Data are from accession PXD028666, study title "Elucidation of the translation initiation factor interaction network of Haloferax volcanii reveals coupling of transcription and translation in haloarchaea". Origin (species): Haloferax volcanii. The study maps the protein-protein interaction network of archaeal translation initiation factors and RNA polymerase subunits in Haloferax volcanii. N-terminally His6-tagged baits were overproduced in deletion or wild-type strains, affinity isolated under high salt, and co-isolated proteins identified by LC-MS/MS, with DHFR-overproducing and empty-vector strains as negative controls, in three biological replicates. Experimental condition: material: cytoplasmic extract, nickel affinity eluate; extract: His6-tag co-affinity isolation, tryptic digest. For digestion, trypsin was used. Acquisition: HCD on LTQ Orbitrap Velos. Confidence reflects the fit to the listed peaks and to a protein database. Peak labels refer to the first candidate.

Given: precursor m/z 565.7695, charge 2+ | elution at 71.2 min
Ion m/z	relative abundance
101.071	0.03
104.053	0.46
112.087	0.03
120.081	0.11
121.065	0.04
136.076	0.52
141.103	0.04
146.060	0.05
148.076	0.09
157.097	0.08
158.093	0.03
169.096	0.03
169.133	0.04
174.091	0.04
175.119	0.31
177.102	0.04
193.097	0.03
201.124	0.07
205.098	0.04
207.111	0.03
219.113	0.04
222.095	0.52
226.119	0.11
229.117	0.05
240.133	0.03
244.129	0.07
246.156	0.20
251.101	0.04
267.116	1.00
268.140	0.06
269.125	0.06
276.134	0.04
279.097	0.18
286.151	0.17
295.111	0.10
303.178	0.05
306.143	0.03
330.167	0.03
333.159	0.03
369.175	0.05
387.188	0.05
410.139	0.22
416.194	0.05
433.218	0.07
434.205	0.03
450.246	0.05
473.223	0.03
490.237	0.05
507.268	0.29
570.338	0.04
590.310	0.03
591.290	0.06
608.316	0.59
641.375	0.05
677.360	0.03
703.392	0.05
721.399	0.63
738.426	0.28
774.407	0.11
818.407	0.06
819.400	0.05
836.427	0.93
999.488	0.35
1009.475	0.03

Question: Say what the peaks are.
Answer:
| m/z | ion |
|---|---|
| 175.119 | y1 +R |
| 303.178 | y2 +Q |
| 450.246 | y3 +F |
| 507.268 | y4 +G |
| 608.316 | y5 +T |
| 721.399 | y6 +L |
| 836.427 | y7 +D |
| 999.488 | y8 +Y |
| 295.111 | b2 +MY |
| 410.139 | b3 +D |
| 158.093 | y1-NH3 |
| 286.151 | y2-NH3 |
| 433.218 | y3-NH3 |
| 490.237 | y4-NH3 |
| 590.310 | y5-H2O |
| 591.290 | y5-NH3 |
| 703.392 | y6-H2O |
| 819.400 | y7-NH3 |
| 267.116 | a2 |
| 177.102 | internal GF-CO |
| 201.124 | internal DL-CO |
| 205.098 | internal GF |
| 229.117 | internal DL |
| 251.101 | internal YD-CO |
| 276.134 | internal FQ |
| 279.097 | internal YD |
| 306.143 | internal TGF |
| 330.167 | internal DLT |
| 387.188 | internal DLTG |
| 434.205 | internal TGFQ |
| 101.071 | immonium Q |
| 104.053 | immonium M |
| 112.087 | immonium R-NH3 |
| 120.081 | immonium F |
| 136.076 | immonium Y |

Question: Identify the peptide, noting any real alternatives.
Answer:
1) MYDLTGFQR - 99%